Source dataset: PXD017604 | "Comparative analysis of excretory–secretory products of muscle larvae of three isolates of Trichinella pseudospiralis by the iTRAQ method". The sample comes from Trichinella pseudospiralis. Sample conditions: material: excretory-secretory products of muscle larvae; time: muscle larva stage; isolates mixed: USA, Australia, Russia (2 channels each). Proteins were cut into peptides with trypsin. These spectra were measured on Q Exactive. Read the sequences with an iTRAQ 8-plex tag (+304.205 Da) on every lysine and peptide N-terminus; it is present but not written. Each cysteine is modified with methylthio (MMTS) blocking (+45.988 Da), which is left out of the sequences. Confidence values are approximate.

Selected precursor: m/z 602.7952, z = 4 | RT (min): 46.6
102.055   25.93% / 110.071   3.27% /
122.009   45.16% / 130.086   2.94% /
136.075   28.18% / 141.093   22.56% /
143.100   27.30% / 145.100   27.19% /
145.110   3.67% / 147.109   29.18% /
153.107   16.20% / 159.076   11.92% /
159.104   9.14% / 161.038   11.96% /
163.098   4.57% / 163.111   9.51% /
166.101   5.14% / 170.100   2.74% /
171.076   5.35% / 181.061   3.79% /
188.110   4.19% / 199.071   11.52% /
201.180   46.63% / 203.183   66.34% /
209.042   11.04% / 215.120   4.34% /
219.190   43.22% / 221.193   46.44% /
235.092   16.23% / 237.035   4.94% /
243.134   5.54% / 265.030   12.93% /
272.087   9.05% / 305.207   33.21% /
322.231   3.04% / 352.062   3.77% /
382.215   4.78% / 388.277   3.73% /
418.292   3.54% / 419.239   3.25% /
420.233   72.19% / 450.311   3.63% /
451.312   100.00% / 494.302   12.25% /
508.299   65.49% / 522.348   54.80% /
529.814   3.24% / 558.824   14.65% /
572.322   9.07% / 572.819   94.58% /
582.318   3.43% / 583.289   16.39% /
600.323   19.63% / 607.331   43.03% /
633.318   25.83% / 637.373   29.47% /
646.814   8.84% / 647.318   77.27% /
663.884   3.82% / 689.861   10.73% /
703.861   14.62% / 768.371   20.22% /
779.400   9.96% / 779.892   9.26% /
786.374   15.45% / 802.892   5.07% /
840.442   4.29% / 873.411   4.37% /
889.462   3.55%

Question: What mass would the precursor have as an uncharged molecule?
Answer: 2407.152 Da, found by subtracting 1.00728 from the m/z and multiplying the difference by 4.

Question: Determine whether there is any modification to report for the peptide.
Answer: None to report.

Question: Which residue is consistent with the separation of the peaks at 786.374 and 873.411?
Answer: Delta = 87.037; match: serine (S) (residue mass 87.032).

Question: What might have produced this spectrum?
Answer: DYKECIESCDAK, confident

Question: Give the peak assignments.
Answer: {"imm(E)": 102.055, "imm(Y)": 136.075, "int. SC": 237.035, "int. CD": 265.030, "tag ion": 305.207, "int. SCD": 352.062, "b1": 420.233, "y1": 451.312, "b3^2": 508.299, "y2": 522.348, "b4^2": 572.819, "b2": 583.289, "y3": 637.373, "b5^2": 647.318, "b6^2": 703.861, "b7^2": 768.371, "y4": 786.374, "b8-18^2": 802.892, "y5": 873.411}